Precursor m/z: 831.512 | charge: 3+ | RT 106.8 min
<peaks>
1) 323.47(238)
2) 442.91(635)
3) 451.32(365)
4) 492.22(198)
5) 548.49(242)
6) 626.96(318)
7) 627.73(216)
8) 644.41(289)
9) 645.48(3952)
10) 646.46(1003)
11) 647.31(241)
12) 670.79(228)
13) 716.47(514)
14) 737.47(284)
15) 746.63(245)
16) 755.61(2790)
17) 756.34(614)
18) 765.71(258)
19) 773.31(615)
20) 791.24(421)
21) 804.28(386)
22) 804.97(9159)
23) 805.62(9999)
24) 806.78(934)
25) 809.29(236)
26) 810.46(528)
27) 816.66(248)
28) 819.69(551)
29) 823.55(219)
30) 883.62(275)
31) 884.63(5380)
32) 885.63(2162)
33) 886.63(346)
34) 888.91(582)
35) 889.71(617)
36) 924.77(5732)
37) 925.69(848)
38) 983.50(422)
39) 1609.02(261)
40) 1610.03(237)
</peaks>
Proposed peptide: (tmtpro)-K(tmtpro)PM(ox)SLASGLVPAAPPK(tmtpro) (high)
PTMs: a TMTpro tag on the N-terminus, a TMTpro tag on K1, oxidation on M3 and a TMTpro tag on K16; Chemical formula: C95[13C]21H197N21[15N]6O29S; Calculated mass: 2491.5018 Da; Bonds covered: 9 of 15; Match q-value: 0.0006; Source protein: Microtubule-associated protein 4 (MAP4, P27816); Species: Homo sapiens; Precursor neutral mass: 2491.514 Da
Fragment assignments: 804.97 [b10++] | 924.77 [b13++] | 884.63 [y6] | 645.48 [y3] | 755.61 [b9++] | 885.63 [y6 isotope] | 646.46 [y3 isotope] | 442.91 [y6++] | 756.34 [y13++] | 888.91 [b12++] | 716.47 [y4] | 983.50 [y7] | 451.32 [y1] | 626.96 [b6++] | 737.47 [b1] | 1609.02 [b10] | 816.66 [b2-H2O] | 746.63 [b9-H2O++] | 548.49 [y2] | 323.47 [y3++] | 1610.03 [b10 isotope]

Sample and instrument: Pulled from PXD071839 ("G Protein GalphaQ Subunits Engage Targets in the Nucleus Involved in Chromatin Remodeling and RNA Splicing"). The sample under study is from Homo sapiens. Experimental condition: strain: HEK293A; material: cells; extract: streptavidin pulldown of biotinylated proteins; multiplexed conditions: Galphaq(Q209L)-TurboID, Galphaq(wild type)-TurboID, TurboID-CaaX control. Peptides were generated by digestion with trypsin. Which instrument and fragmentation? Orbitrap Fusion and CID. Fragments were measured at unit resolution, so match them within 0.5 m/z.